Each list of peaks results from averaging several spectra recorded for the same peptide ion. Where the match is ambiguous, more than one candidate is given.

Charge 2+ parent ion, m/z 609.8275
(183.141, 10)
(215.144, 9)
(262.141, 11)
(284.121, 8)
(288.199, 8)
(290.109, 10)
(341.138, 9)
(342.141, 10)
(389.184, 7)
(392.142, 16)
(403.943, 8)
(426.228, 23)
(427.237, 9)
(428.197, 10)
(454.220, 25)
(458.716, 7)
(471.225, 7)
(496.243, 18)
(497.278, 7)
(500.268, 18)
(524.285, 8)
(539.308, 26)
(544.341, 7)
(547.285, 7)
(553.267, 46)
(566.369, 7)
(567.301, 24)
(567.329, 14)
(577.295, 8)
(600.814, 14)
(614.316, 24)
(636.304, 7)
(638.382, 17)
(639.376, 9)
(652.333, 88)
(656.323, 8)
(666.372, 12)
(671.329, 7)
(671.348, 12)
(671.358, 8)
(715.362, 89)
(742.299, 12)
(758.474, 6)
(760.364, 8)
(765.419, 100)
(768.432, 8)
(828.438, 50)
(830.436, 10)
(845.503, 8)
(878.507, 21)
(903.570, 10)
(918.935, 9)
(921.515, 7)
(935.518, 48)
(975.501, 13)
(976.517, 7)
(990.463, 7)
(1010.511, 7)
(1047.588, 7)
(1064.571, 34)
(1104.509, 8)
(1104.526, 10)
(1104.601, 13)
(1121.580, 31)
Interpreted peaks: 284.121 is b3, 341.138 is b4, 426.228 is a5, 427.237 is a5 isotope, 454.220 is b5, 496.243 is y4, 539.308 is a6, 553.267 is y5, 567.301 is b6, 600.814 is prec-H2O 2+, 638.382 is a7, 639.376 is a7 isotope, 652.333 is y6, 666.372 is b7, 765.419 is y7, 878.507 is y8, 935.518 is y9, 1064.571 is y10, 1121.580 is y11
Proposed peptides:
* PGEGLLVGSYAR | secure
Mods: none | Molecular formula: C54H87N15O17 | Explained intensity: 51% | Backbone bonds with an ion: 8 of 11 | Order taken from the database: S9-R12

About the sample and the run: The specimen is from Zea mays. The fragmentation method was CID.